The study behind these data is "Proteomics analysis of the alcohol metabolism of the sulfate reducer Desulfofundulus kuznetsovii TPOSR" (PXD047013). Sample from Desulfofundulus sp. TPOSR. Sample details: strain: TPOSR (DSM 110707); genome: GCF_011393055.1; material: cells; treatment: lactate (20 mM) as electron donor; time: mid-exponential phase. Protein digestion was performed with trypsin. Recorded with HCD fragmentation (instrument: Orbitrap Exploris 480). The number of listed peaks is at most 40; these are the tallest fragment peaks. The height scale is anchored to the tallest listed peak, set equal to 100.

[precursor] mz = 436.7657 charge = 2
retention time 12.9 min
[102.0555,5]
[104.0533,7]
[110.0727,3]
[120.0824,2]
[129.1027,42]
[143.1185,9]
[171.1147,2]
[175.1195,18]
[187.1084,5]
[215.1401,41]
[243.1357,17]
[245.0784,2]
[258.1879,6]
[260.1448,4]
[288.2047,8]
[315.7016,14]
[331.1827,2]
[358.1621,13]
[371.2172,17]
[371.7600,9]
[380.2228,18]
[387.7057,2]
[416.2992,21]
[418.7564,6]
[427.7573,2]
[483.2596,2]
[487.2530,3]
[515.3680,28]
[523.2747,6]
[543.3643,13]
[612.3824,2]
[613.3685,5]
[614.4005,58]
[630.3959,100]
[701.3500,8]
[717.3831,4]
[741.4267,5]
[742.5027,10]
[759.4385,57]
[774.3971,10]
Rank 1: LEDVKIR
Estimated probability: 50%
Not ruled out: LEDVKLR (50%)
Precursor neutral mass: 871.517 Da
Labelled peaks (best match): imm E at 102.0555, y1 at 175.1195, a2 at 215.1401, b2 at 243.1357, int(ED) at 245.0784, y4++ at 258.1879, y2 at 288.2047, y5++ at 315.7016, b3 at 358.1621, y6-H2O++ at 371.2172, y6++ at 380.2228, y3 at 416.2992, precursor-H2O++ at 427.7573, y4 at 515.3680, y5-H2O at 612.3824, y5-NH3 at 613.3685, y5 at 630.3959, y6-H2O at 741.4267, y6 at 759.4385